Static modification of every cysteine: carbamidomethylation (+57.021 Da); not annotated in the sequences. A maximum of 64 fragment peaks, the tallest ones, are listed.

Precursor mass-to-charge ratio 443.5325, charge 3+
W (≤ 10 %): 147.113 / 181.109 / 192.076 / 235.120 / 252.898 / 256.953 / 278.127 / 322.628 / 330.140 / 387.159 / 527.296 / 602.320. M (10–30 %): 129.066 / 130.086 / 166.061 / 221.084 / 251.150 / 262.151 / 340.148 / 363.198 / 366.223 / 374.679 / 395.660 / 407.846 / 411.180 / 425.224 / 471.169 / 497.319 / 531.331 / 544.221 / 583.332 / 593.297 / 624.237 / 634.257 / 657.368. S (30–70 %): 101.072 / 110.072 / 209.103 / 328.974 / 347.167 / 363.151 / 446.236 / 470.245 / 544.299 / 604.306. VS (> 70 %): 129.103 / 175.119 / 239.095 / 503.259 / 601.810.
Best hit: AHDENGTTGVGDR
Estimated confidence: 99%
Formula: C51H81N19O23
Monoisotopic mass: 1327.5753 Da
Cleavages seen: 7 of 12
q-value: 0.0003
Source protein: Small ribosomal subunit protein uS17 (rpsQ, Q0RRR2)
Location: 68-80
Explained peaks:
175.119 y(1)
347.167 y(3)
446.236 y(4)
503.259 y(5)
604.306 y(6)
209.103 b(2)
624.237 b(6)
330.140 y(3)-17
181.109 a(2)
110.072 Imm-H

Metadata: The specimen is from Frankia alni ACN14a. The sample: strain: ACN14a. The digesting enzyme was trypsin. Data acquired on Q Exactive.